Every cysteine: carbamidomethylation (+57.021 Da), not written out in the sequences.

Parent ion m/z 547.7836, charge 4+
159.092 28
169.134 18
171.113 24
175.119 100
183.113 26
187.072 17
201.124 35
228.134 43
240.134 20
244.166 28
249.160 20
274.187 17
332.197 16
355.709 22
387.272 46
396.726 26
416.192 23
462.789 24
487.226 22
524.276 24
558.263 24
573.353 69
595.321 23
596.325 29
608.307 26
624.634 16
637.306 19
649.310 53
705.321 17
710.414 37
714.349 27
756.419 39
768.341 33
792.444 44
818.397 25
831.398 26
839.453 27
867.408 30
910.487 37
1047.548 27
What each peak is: 175.119 -> y_1 +R, 274.187 -> y_2 +V, 387.272 -> y_3 +L, 573.353 -> y_4 +W, 710.414 -> y_5 +H, 355.709 -> y_5(2+), 839.453 -> y_6 +E, 910.487 -> y_7 +A, 1047.548 -> y_8 +H, 524.276 -> y_8(2+), 714.349 -> y_11(2+) +HQD, 831.398 -> y_13(2+) +AY, 171.113 -> b_2 +AV, 637.306 -> y_10-NH3(2+), 159.092 -> imm W
Best match: AVKEVAYHQDHAEHWLVR (0.99)
Modified residues: none
Molecular formula: C99H146N30O27
Theoretical neutral mass: 2187.0974 Da
Matched intensity: 44%
Measured neutral mass: 2187.105 Da
Order taken from the database: A1-V2, K3-V5, A6-Y7, H8-D10

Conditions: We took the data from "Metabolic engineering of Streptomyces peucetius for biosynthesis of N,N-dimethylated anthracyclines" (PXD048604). The sample material stems from Streptomyces peucetius subsp. caesius. Proteolysis was carried out with trypsin. Instrument: Q Exactive HF, HCD.